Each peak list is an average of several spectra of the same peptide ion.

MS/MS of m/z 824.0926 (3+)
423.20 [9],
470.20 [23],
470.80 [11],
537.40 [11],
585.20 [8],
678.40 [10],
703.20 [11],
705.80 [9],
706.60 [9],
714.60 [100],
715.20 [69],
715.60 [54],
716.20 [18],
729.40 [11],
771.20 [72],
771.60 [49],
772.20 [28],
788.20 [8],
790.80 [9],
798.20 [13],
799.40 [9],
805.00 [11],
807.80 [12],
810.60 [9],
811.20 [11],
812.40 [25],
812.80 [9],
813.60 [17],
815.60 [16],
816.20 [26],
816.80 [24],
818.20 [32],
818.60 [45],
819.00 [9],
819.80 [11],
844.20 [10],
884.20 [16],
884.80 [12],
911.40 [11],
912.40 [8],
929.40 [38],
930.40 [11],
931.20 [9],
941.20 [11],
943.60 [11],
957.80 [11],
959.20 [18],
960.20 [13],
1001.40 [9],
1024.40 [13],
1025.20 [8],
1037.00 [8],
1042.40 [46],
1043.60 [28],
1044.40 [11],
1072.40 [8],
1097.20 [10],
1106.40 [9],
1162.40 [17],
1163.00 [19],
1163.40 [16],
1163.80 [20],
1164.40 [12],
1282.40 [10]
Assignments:
ion	m/z
y4	470.20
y10++	537.40
y5	585.20
b6	703.20
y13++	714.60
y7	729.40
y14++	771.20
b7-H2O	798.20
b14-H2O++	805.00
b7	816.20
prec-H2O+++	818.20
y8	844.20
b8-H2O	911.40
b8-H2O isotope	912.40
b8	929.40
b8 isotope	930.40
y17++	941.20
b17++	943.60
b9-H2O	1024.40
b9	1042.40
b9 isotope	1043.60
y20++ or b20++	1106.40
ID: EELSMLILLPEETQDGSDPLLK [confident, 99%]
Mods: none; Formula: C108H180N24O39S; Calculated monoisotopic mass: 2469.2560 Da; Bonds covered: 10 of 21; Stretches of unproven order: E1-M5, P10-E12, T13-Q14, G16-S17, P19-K22

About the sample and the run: The sample material stems from Danio rerio. The peptide ions were fragmented by CID. MS2 resolution: low (0.5 m/z tolerance).